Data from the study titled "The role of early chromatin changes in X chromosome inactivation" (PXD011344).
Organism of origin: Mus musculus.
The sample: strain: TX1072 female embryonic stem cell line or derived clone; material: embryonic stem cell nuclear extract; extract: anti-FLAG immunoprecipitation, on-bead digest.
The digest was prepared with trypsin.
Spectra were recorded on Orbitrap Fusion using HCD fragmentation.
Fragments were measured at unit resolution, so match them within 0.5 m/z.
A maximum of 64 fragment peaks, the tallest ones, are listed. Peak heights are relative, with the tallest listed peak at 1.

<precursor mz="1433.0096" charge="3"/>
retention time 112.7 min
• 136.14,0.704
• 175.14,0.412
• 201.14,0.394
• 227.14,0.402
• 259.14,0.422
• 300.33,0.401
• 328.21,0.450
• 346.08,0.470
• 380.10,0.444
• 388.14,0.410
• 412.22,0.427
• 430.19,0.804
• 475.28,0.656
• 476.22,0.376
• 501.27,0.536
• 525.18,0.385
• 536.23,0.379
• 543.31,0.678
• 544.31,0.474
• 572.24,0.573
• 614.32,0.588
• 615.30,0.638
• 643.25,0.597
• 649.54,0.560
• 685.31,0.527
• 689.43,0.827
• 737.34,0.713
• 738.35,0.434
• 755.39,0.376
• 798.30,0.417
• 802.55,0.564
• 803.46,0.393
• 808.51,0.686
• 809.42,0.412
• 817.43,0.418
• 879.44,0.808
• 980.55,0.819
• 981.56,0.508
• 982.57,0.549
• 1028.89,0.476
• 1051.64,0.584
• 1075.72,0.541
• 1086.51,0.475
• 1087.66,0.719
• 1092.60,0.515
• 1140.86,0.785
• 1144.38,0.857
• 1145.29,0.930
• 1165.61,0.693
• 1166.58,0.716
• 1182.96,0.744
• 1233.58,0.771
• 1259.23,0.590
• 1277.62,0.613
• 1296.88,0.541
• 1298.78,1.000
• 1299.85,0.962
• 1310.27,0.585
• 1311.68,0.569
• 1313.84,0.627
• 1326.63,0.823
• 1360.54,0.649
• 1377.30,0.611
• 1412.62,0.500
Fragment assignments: -
Leading candidate: unassigned
Neutral mass: 4296.007 Da